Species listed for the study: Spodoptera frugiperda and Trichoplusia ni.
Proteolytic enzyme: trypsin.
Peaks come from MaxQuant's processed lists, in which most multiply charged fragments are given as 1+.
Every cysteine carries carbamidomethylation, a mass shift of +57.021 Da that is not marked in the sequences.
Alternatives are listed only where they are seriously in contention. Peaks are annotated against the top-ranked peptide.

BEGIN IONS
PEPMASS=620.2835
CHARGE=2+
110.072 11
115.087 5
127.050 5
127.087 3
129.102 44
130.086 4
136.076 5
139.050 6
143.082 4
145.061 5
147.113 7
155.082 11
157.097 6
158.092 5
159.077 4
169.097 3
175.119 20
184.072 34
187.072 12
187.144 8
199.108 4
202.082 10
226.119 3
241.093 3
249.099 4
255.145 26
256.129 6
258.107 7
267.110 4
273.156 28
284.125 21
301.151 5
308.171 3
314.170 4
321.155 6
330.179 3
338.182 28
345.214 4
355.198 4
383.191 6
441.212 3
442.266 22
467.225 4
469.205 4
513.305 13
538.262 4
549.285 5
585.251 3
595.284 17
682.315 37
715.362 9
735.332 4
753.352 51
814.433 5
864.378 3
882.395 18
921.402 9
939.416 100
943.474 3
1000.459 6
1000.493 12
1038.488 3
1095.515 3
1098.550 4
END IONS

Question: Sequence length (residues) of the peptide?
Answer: A total of 13 residues.

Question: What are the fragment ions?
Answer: 175.12 = y1 +R | 338.18 = y2 +Y | 467.23 = y3 +E | 538.26 = y4 +A | 595.28 = y5 +G | 682.32 = y6 +S | 753.35 = y7 +A | 882.40 = y8 +E | 939.42 = y9 +G | 1038.49 = y10 +V | 1095.52 = y11 +G | 145.06 = b2 +GS | 202.08 = b3 +G | 301.15 = b4 +V | 158.09 = y1-NH3 | 321.16 = y2-NH3 | 864.38 = y8-H2O | 921.40 = y9-H2O | 127.05 = b2-H2O | 184.07 = b3-H2O | 469.21 = b6-H2O | 273.16 = a4 | 129.10 = int. GV-CO | 157.10 = int. GV | 159.08 = int. AS | 187.07 = int. GE | 258.11 = int. GEA | 136.08 = imm(Y)

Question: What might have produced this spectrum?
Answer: GSGVGEASGAEYR - very strong, 99%